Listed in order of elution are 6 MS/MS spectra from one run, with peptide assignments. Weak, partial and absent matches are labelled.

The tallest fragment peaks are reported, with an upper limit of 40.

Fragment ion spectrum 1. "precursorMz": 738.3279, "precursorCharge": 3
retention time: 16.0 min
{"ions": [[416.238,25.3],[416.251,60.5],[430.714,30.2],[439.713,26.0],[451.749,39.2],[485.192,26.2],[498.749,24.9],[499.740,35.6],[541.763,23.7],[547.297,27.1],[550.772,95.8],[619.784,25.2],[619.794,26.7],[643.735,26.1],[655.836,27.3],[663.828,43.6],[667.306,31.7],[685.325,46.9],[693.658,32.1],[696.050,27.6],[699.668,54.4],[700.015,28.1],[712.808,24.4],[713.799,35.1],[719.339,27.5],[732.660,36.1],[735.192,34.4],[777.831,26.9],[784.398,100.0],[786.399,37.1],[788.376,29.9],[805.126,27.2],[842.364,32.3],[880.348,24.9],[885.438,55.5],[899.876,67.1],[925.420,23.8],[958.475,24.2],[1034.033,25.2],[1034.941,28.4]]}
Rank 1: RNPETSVTQS[+79.9663]SSAQDEPATK
ID confidence: 0.35
Also possible: RNPETSVTQSS[+79.9663]SAQDEPATK (confidence 0.25); RNPETSVTQSSS[+79.9663]AQDEPATK (confidence 0.25)
The doubt is over which residue is modified.
Protein: Pre-mRNA-splicing factor CWC22 homolog (CWC22, Q9HCG8); Residues: 97-116
Fragment ions under the best match: {"y(4)": 416.25, "y(7)": 788.38, "b(6)": 685.33, "b(7)": 784.40, "b(8)": 885.44, "b(6)-H2O": 667.31, "b(9)-NH3++": 498.75, "b(10)-H3PO4++": 541.76, "p-NH3+++": 732.66}

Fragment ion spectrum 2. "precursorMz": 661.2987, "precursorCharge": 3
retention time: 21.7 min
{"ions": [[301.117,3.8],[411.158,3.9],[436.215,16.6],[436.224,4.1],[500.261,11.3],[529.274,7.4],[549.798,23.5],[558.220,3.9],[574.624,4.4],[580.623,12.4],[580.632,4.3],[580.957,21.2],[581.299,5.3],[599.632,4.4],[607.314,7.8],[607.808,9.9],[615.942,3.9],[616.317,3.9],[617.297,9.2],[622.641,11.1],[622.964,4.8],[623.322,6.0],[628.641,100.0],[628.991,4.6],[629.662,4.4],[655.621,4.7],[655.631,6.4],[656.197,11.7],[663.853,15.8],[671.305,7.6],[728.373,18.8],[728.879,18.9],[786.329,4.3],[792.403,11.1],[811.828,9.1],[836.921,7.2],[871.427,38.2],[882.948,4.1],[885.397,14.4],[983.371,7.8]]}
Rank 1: S[+79.9663]GSSQELDVKPSASPQER
ID confidence: 0.40
Also possible: SGS[+79.9663]SQELDVKPSASPQER (confidence 0.30); SGSS[+79.9663]QELDVKPSASPQER (confidence 0.25)
The doubt is over which residue is modified.
Protein: Serine/arginine repetitive matrix protein 2 (SRRM2, Q9UQ35); Residues: 1539-1556
Fragment ions under the best match: {"y(4)": 529.27, "y(5)": 616.32, "y(8)": 871.43, "y(8)++": 436.22, "y(9)++": 500.26, "y(10)++": 549.80, "y(11)++": 607.31, "y(12)++": 663.85, "y(13)++": 728.37, "y(14)++": 792.40, "b(6)": 656.20, "b(9)": 983.37, "b(4)-H3PO4": 301.12, "b(6)-H3PO4": 558.22, "b(7)-H3PO4": 671.31, "b(8)-H3PO4": 786.33, "b(9)-H3PO4": 885.40, "p-H3PO4+++": 628.64, "p-NH3+++": 655.62, "y(13)++ isotope": 728.88}

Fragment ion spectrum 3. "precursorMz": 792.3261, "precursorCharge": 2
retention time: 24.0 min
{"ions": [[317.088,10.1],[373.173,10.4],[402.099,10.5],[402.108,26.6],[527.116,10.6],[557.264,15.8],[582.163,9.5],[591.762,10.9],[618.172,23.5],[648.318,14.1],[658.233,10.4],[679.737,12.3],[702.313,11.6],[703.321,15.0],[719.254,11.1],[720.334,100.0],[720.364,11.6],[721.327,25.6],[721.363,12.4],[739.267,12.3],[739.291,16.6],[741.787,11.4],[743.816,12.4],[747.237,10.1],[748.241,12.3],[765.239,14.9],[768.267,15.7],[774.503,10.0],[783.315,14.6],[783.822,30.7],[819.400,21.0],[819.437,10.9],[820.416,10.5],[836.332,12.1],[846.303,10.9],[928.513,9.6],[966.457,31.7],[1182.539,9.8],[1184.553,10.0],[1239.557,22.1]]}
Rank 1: TY[+79.9663]GSEFVYSDHAK
ID confidence: 0.99
Also possible: none
Protein: DnaJ homolog subfamily C member 13 (DNAJC13, O75165); Residues: 1672-1684; Order not shown by the fragments: S4-E5, S9-A12
Fragment ions: {"y(5)": 557.26, "y(6)": 720.33, "y(7)": 819.40, "y(8)": 966.46, "y(10)": 1182.54, "y(10)++": 591.76, "y(11)": 1239.56, "y(12)++": 741.79, "b(3)": 402.11, "b(5)": 618.17, "b(6)": 765.24, "b(12)++": 719.25, "y(6)-H2O": 702.31, "b(6)-H2O": 747.24, "b(7)-H2O": 846.30, "a(2)": 317.09, "p-H2O++": 783.32, "p-NH3++": 783.82}

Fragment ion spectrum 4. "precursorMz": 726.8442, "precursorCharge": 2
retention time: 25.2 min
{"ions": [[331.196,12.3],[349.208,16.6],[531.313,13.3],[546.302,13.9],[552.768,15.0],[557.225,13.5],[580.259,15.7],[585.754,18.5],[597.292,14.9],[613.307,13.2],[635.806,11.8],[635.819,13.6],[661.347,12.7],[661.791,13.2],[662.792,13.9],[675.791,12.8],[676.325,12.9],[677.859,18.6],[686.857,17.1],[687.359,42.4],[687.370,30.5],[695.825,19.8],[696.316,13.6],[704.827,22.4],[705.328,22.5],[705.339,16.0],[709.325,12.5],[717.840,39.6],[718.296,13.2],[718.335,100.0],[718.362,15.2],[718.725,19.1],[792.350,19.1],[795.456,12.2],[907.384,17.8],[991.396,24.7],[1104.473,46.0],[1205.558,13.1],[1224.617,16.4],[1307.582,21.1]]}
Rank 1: IFREDY[+79.9663]SITTK
ID confidence: 0.90
Also possible: none
Protein: Probable ATP-dependent RNA helicase DDX23 (DDX23, Q9BUQ8); Residues: 372-382; Order not shown by the fragments: I1-E4, Y6-S7, T9-K11
Fragment ions: {"y(3)": 349.21, "y(6)": 792.35, "y(7)": 907.38, "b(4)": 546.30, "b(7)": 991.40, "b(8)": 1104.47, "y(3)-H2O": 331.20, "y(5)-H2O": 531.31, "y(10)-NH3++": 661.79, "p-H3PO4++": 677.86, "p-H2O++": 717.84, "p-NH3++": 718.34}

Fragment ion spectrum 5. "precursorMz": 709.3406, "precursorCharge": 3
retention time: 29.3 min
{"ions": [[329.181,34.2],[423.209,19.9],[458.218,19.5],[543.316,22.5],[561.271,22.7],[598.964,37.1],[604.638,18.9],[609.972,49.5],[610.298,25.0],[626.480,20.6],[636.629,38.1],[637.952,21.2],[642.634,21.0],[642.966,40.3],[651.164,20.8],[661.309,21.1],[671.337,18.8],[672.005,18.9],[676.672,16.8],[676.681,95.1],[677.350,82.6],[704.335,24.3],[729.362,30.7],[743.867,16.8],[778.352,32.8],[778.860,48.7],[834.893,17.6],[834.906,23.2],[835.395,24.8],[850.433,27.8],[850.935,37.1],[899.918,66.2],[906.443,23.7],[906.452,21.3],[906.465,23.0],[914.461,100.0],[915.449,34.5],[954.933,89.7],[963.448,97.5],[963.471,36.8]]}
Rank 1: SIQEIQELDKDDES[+79.9663]LRK
ID confidence: 0.90
Also possible: none
Protein: Rho GDP-dissociation inhibitor 1 (ARHGDIA, P52565); Residues: 34-50; Order not shown by the fragments: S1-I2, Q6-K17
Fragment ions: {"y(12)++": 778.35, "y(13)++": 834.89, "y(15)++": 963.45, "y(15)+++": 642.63, "b(3)": 329.18, "b(4)": 458.22, "y(12)-H3PO4++": 729.36, "y(14)-H3PO4++": 850.43, "y(15)-H3PO4++": 914.46, "y(15)-NH3++": 954.93, "p-H3PO4+++": 676.68, "y(15)+++ isotope": 642.97, "y(12)++ isotope": 778.86, "y(13)++ isotope": 835.40, "y(14)-H3PO4++ isotope": 850.94}

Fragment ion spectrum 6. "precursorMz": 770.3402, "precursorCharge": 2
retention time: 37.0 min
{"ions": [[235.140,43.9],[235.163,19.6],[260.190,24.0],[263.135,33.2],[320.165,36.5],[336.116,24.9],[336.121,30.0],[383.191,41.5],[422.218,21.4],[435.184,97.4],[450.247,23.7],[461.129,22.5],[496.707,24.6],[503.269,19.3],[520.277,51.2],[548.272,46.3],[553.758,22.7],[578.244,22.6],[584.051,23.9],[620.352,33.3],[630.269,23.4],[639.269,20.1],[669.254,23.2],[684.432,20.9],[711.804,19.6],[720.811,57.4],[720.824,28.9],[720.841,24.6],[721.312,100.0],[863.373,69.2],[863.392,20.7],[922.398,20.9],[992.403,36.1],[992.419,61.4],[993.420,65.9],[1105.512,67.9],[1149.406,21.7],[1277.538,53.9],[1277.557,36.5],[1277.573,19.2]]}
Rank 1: VYGDIEY[+79.9663]C[+57.0215]SIIK
ID confidence: 0.99
Also possible: none
Protein: RNA-binding protein 45 (RBM45, Q8IUH3); Residues: 142-153; Order not shown by the fragments: C8-K12
Fragment ions: {"y(5)": 620.35, "y(6)": 863.37, "y(7)": 992.42, "y(7)++": 496.71, "y(8)": 1105.51, "y(10)": 1277.56, "y(10)++": 639.27, "y(11)++": 720.81, "b(2)": 263.14, "b(3)": 320.17, "b(4)": 435.18, "b(5)": 548.27, "y(10)-H2O++": 630.27, "y(11)-H2O++": 711.80, "b(9)-H2O": 1149.41, "a(2)": 235.14, "a(5)": 520.28, "int. YGD": 336.12, "y(11)++ isotope": 721.31, "y(7) isotope": 993.42}

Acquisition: The sample derives from Homo sapiens. The sample: strain: HEK293T; material: cell lysate; extract: TiO2 phosphopeptide enrichment. Enzyme used for proteolysis: trypsin.